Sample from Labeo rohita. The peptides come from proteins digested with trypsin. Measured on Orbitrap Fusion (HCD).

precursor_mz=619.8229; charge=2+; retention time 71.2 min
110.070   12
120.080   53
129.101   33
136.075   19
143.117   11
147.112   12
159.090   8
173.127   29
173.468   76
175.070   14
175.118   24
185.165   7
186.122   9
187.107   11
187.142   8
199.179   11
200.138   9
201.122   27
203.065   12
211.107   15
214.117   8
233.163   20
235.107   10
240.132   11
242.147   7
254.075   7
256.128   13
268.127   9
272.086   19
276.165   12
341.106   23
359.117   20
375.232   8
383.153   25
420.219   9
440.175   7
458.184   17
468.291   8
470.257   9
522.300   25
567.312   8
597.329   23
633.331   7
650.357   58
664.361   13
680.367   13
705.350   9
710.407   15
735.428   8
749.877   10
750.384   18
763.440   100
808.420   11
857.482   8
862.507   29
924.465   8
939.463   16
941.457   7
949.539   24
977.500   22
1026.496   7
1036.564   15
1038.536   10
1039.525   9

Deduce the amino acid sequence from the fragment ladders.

The neutral mass calculated from the precursor m/z 619.8229 and charge 2+ is 1237.631 Da.

In the y series, reading runs from the C-terminus and begins at water plus a proton (19.018):
y1 175.118: +156.100 = R
y2 276.165: +101.047 = T
y3 375.232: +99.067 = V
y4 522.300: +147.068 = F
y5 650.357: +128.057 = Q
y6 763.440: +113.083 = L/I
y7 862.507: +99.067 = V
y8 949.539: +87.032 = S
y9 1036.564: +87.025 = S
Last y ion to MH+: 202.07 = a gap, perhaps A + M, or D + S

These steps get as far as [202.07 Da]SSVLQFVTR, leaving the gaps open. Leu and Ile weigh the same, so both are written L.

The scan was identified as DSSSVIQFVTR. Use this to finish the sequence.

- DS: calculated 202.059, observed 202.07
Its calculated mass is 1237.630 Da, and the precursor gives 1237.631.

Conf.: confident
Peaks accounted for:
- 175.118: y1
- 276.165: y2
- 375.232: y3
- 522.300: y4
- 650.357: y5
- 763.440: y6
- 862.507: y7
- 949.539: y8
- 1036.564: y9
- 203.065: b2
- 633.331: y5-NH3
- 272.086: b3-H2O
- 359.117: b4-H2O
- 458.184: b5-H2O
- 175.070: a2
- 120.080: imm. F
Further peaks fit a co-eluting peptide: TVVMQFLSSAR [z=2] - b2 201.122, y4 420.219, y6 680.367, y7 808.420, y8 939.463, y9 1038.536